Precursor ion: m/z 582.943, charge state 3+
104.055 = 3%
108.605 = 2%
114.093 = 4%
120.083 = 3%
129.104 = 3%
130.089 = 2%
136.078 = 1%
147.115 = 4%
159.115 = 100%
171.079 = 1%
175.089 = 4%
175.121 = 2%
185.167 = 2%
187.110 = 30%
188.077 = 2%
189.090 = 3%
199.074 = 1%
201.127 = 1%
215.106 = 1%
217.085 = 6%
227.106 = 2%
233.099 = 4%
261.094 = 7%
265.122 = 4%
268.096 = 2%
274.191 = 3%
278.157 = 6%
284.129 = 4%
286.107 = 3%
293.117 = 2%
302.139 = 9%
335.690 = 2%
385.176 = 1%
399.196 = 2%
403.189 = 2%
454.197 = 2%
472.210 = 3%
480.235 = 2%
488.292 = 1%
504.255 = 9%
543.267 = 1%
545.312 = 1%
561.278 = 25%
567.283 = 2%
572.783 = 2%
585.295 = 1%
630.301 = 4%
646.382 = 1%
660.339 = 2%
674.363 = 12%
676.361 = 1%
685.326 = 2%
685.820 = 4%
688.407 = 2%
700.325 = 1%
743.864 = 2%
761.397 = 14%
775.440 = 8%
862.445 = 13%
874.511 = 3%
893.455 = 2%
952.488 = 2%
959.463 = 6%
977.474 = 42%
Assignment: MEVQN(deam)GGHGTNFGIER
ID confidence: tentative
Explained peaks:
104.055 = 3% <immonium M>
108.605 = 2% <?>
114.093 = 4% <?>
120.083 = 3% <immonium F>
129.104 = 3% <?>
130.089 = 2% <?>
136.078 = 1% <?>
147.115 = 4% <?>
159.115 = 100% <?>
171.079 = 1% <?>
175.089 = 4% <?>
175.121 = 2% <y1>
185.167 = 2% <?>
187.110 = 30% <?>
188.077 = 2% <?>
189.090 = 3% <?>
199.074 = 1% <?>
201.127 = 1% <?>
215.106 = 1% <?>
217.085 = 6% <?>
227.106 = 2% <?>
233.099 = 4% <a2>
261.094 = 7% <b2>
265.122 = 4% <?>
268.096 = 2% <?>
274.191 = 3% <?>
278.157 = 6% <?>
284.129 = 4% <?>
286.107 = 3% <?>
293.117 = 2% <?>
302.139 = 9% <?>
335.690 = 2% <?>
385.176 = 1% <?>
399.196 = 2% <?>
403.189 = 2% <?>
454.197 = 2% <?>
472.210 = 3% <?>
480.235 = 2% <?>
488.292 = 1% <?>
504.255 = 9% <?>
543.267 = 1% <?>
545.312 = 1% <?>
561.278 = 25% <?>
567.283 = 2% <?>
572.783 = 2% <y11^2+>
585.295 = 1% <?>
630.301 = 4% <y12^2+>
646.382 = 1% <?>
660.339 = 2% <?>
674.363 = 12% <?>
676.361 = 1% <?>
685.326 = 2% <y13-H2O^2+>
685.820 = 4% <y13-NH3^2+>
688.407 = 2% <?>
700.325 = 1% <?>
743.864 = 2% <y14^2+>
761.397 = 14% <?>
775.440 = 8% <?>
862.445 = 13% <?>
874.511 = 3% <?>
893.455 = 2% <y8>
952.488 = 2% <?>
959.463 = 6% <?>
977.474 = 42% <?>

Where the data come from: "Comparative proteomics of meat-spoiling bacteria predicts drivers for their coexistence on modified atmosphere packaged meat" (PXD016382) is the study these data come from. Sample conditions: material: bacterial cells; medium: meat simulation medium; time: exponential growth phase. enzyme=trypsin. Note that the data were acquired on Q Exactive HF-X with HCD fragmentation.